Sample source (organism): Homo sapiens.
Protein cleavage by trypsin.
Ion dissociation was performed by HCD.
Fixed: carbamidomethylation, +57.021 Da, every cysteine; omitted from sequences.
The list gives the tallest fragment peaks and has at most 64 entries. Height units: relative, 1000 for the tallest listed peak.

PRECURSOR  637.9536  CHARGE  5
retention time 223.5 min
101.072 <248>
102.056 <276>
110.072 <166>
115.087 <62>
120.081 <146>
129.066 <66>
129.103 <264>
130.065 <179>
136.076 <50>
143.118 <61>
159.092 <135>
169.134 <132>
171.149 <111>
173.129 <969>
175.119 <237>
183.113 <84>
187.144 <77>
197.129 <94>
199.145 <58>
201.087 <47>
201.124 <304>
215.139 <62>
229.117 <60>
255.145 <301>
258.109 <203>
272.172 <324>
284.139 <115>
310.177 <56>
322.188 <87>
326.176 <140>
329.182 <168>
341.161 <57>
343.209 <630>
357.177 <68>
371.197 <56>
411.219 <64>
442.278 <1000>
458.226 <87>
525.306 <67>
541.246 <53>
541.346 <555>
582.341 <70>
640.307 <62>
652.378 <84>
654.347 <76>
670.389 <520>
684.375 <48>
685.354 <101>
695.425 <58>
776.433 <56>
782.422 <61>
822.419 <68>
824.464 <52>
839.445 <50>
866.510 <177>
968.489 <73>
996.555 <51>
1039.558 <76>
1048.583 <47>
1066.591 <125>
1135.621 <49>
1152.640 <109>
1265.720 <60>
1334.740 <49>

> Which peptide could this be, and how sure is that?
SLQELFLAHILSPWGAEVKAEPVEVVAPR
Reliability: confident, 99%

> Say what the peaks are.
101.072 is immonium Q, 102.056 is immonium E, 110.072 is immonium H, 120.081 is immonium F, 129.066 is int GA, 159.092 is immonium W, 169.134 is int PV-CO, 171.149 is int VV-CO, 173.129 is a2, 175.119 is y1, 183.113 is b2-H2O, 197.129 is int PV, 199.145 is int VV, 201.087 is int AE, 201.124 is b2, 229.117 is int EV, 255.145 is y2-NH3, 258.109 is int QE, 272.172 is y2, 284.139 is int PW, 322.188 is int LAH, 329.182 is b3, 341.161 is int PWG, 343.209 is y3, 357.177 is int GAEV, 442.278 is y4, 458.226 is b4, 541.346 is y5, 640.307 is int PWGAEV, 652.378 is y6-H2O, 670.389 is y6, 866.510 is y8, 1039.558 is b9, 1048.583 is y10-H2O, 1066.591 is y10, 1135.621 is b10-NH3, 1152.640 is b10, 1265.720 is b11, 1334.740 is b12-H2O

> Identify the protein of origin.
Poly [ADP-ribose] polymerase 1 (PARP1, P09874), residues 468 to 496.

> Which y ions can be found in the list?
y1, y2, y3, y4, y5, y6, y8 and y10.

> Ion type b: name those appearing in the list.
b2, b3, b4, b9, b10 and b11.

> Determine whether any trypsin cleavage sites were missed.
1 altogether: after K19.